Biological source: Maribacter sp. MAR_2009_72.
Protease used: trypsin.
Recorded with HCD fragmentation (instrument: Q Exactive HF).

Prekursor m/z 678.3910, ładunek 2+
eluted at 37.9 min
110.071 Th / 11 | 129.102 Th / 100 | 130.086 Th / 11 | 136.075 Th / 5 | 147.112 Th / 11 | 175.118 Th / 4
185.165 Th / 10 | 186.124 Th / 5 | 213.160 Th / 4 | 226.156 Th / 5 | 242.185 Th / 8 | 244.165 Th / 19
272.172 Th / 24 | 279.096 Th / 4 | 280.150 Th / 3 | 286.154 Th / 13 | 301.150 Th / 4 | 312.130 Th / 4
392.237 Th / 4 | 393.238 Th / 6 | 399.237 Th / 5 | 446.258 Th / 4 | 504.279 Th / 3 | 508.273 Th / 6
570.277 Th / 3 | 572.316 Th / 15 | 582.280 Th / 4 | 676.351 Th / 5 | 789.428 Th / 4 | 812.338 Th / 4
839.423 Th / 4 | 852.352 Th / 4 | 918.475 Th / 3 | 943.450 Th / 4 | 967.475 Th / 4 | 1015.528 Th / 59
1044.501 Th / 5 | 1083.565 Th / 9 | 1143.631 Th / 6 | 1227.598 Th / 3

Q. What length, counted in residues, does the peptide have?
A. 12 residues.

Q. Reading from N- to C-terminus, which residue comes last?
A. Lysine, K.

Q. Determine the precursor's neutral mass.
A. The expression (m/z − 1.00728) × 2 evaluates to 1354.767 Da.

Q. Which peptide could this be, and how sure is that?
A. {"VLKPEITELGEK": 0.99}

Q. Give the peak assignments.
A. y1-H2O at 129.102 | y9 at 1015.528 | y10(2+) at 572.316 | y1 at 147.112 | y1-NH3 at 130.086 | a2 at 185.165 | y9(2+) at 508.273 | y10 at 1143.631 | y6 at 676.351 | b2 at 213.160 | y7 at 789.428 | y4 at 446.258 | int(PEITE) at 570.277 | y8 at 918.475

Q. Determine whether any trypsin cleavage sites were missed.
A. No missed sites.

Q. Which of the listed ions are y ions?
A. y1, y4, y6, y7, y8, y9 and y10.

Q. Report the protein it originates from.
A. Membrane protein insertase YidC (yidC, A0ABY0U3E0, Maribacter dokdonensis), residues 407 to 418.

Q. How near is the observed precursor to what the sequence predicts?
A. The error is -2.5 ppm relative to the theoretical m/z of 678.3927.